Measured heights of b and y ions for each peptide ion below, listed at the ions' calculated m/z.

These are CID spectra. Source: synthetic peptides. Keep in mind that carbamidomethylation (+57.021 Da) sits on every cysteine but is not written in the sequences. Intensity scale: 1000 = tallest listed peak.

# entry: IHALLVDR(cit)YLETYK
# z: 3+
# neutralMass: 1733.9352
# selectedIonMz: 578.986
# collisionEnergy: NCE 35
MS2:
251.150 / 30 b2,
274.681 / 10 b5(2+),
310.176 / 180 y2,
322.187 / 20 b3,
324.216 / 90 b6(2+),
327.179 / 110 y5(2+),
381.729 / 80 b7(2+),
408.711 / 260 y6(2+),
411.224 / 280 y3,
435.271 / 50 b4,
460.272 / 250 b8(2+),
487.253 / 120 y7(2+),
540.266 / 850 y4,
541.803 / 460 b9(2+),
544.767 / 390 y8(2+),
548.355 / 370 b5,
594.301 / 70 y9(2+),
598.345 / 200 b10(2+),
647.424 / 600 b6,
650.843 / 20 y10(2+),
653.350 / 1000 y5,
662.867 / 200 b11(2+),
707.385 / 10 y11(2+),
713.390 / 100 b12(2+),
742.903 / 20 y12(2+),
762.451 / 240 b7,
794.922 / 140 b13(2+),
816.414 / 820 y6,
919.536 / 70 b8,
973.499 / 20 y7,
1082.599 / 30 b9,
1088.526 / 30 y8

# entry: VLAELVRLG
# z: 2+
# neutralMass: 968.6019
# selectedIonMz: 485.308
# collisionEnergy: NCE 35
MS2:
189.123 / 200 y2,
213.160 / 440 b2,
222.650 / 20 y4(2+),
279.192 / 20 y5(2+),
284.197 / 170 b3,
343.713 / 50 y6(2+),
345.224 / 250 y3,
379.232 / 70 y7(2+),
391.250 / 300 b7(2+),
413.239 / 140 b4,
435.774 / 130 y8(2+),
444.293 / 430 y4,
447.792 / 1000 b8(2+),
526.324 / 250 b5,
557.377 / 210 y5,
625.392 / 160 b6,
686.420 / 170 y6,
757.457 / 890 y7,
781.493 / 430 b7

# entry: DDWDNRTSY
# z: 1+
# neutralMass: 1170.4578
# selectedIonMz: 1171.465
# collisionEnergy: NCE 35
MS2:
640.305 / 500 y5,
755.332 / 10 y6,
802.311 / 40 b6,
941.411 / 1000 y7,
990.391 / 20 b8,
1056.438 / 480 y8

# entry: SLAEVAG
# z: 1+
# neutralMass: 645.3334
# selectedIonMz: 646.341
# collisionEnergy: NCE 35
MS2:
201.123 / 20 b2,
272.160 / 20 b3,
375.187 / 20 y4,
401.203 / 120 b4,
446.225 / 30 y5,
500.271 / 710 b5,
571.309 / 1000 b6

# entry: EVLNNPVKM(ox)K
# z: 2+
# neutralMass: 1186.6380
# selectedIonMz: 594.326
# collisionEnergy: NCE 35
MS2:
229.118 / 185 b2,
294.148 / 222 y2,
342.202 / 74 b3,
422.243 / 185 y3,
423.729 / 148 y7(2+),
456.245 / 74 b4,
480.271 / 1000 y8(2+),
521.312 / 74 y4,
529.805 / 333 y9(2+),
570.288 / 222 b5,
618.364 / 481 y5,
732.407 / 407 y6,
766.409 / 111 b7,
846.450 / 481 y7,
894.504 / 111 b8,
959.534 / 333 y8,
1041.540 / 185 b9

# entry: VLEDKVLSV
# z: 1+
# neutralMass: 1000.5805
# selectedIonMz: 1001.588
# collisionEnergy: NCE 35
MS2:
342.202 / 20 b3,
457.229 / 80 b4,
545.366 / 50 y5,
585.324 / 270 b5,
660.393 / 60 y6,
684.393 / 750 b6,
789.435 / 40 y7,
797.477 / 1000 b7,
884.509 / 610 b8,
902.519 / 30 y8

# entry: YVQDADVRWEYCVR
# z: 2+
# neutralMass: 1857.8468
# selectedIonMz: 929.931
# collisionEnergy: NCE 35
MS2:
434.218 / 10 y3,
534.756 / 20 y7(2+),
584.290 / 1000 y8(2+),
597.281 / 190 y4,
641.803 / 30 y9(2+),
677.322 / 320 y10(2+),
692.289 / 30 b6,
726.324 / 60 y5,
734.836 / 30 y11(2+),
798.865 / 20 y12(2+),
848.399 / 20 y13(2+),
912.403 / 210 y6,
947.458 / 40 b8,
1133.537 / 20 b9,
1167.573 / 80 y8,
1262.580 / 140 b10,
1425.643 / 20 b11,
1684.742 / 30 b13

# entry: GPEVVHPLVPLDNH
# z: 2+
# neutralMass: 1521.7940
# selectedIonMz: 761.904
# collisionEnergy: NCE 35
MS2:
270.120 / 90 y2,
284.124 / 40 b3,
358.690 / 50 b7(2+),
383.193 / 80 b4,
385.147 / 50 y3,
404.222 / 20 y7(2+),
415.232 / 20 b8(2+),
452.748 / 20 y8(2+),
482.261 / 110 b5,
498.231 / 40 y4,
513.293 / 20 b10(2+),
521.277 / 80 y9(2+),
569.835 / 40 b11(2+),
570.812 / 50 y10(2+),
595.283 / 960 y5,
619.320 / 710 b6,
620.346 / 290 y11(2+),
627.348 / 40 b12(2+),
684.370 / 80 b13(2+),
684.867 / 100 y12(2+),
694.352 / 130 y6,
716.373 / 110 b7,
733.394 / 160 y13(2+),
807.436 / 90 y7,
829.457 / 110 b8,
904.489 / 940 y8,
928.525 / 1000 b9,
1025.578 / 40 b10,
1041.548 / 410 y9,
1138.662 / 70 b11,
1140.616 / 130 y10,
1239.684 / 40 y11,
1253.689 / 260 b12,
1367.732 / 140 b13,
1368.727 / 90 y12

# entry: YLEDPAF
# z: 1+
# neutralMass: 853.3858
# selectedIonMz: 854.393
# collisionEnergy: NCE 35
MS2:
277.155 / 70 b2,
334.176 / 800 y3,
406.197 / 40 b3,
449.203 / 310 y4,
521.224 / 460 b4,
578.246 / 110 y5,
618.277 / 140 b5,
689.314 / 1000 b6,
691.330 / 40 y6

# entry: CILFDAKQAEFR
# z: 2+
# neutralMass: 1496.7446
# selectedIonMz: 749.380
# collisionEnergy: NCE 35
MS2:
274.122 / 360 b2,
322.187 / 540 y2,
387.206 / 360 b3,
389.714 / 20 y6(2+),
425.233 / 60 y7(2+),
451.230 / 110 y3,
482.746 / 60 y8(2+),
522.267 / 290 y4,
534.274 / 60 b4,
556.280 / 130 y9(2+),
612.822 / 860 y10(2+),
649.301 / 160 b5,
650.326 / 610 y5,
669.364 / 50 y11(2+),
720.339 / 110 b6,
778.421 / 450 y6,
848.433 / 40 b7,
849.458 / 890 y7,
964.485 / 1000 y8,
976.492 / 110 b8,
1047.529 / 50 b9,
1111.553 / 970 y9,
1176.572 / 290 b10,
1224.637 / 610 y10,
1323.640 / 50 b11

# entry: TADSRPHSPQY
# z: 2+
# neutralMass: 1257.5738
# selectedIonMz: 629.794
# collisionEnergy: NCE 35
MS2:
288.119 / 20 b3,
310.140 / 50 y2,
407.193 / 680 y3,
426.702 / 20 b8(2+),
475.228 / 60 b9(2+),
486.238 / 340 y8(2+),
494.225 / 300 y4,
531.252 / 420 b5,
539.257 / 990 b10(2+),
543.752 / 220 y9(2+),
579.270 / 60 y10(2+),
728.336 / 260 y6,
765.364 / 530 b7,
852.396 / 1000 b8,
884.437 / 30 y7,
949.449 / 20 b9,
971.469 / 70 y8,
1086.496 / 90 y9

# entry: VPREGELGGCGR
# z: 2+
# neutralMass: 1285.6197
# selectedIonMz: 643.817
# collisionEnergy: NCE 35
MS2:
232.140 / 30 y2,
310.153 / 20 y6(2+),
353.230 / 140 b3,
374.674 / 20 y7(2+),
391.214 / 70 b7(2+),
392.171 / 30 y3,
448.235 / 20 b9(2+),
449.193 / 110 y4,
482.272 / 220 b4,
506.214 / 390 y5,
528.251 / 50 b10(2+),
539.294 / 100 b5,
545.757 / 930 y10(2+),
556.761 / 40 b11(2+),
594.283 / 490 y11(2+),
619.298 / 1000 y6,
668.336 / 740 b6,
748.341 / 70 y7,
781.420 / 190 b7,
805.362 / 620 y8,
838.442 / 130 b8,
895.463 / 160 b9,
934.405 / 710 y9,
1055.494 / 70 b10,
1090.506 / 10 y10,
1112.515 / 200 b11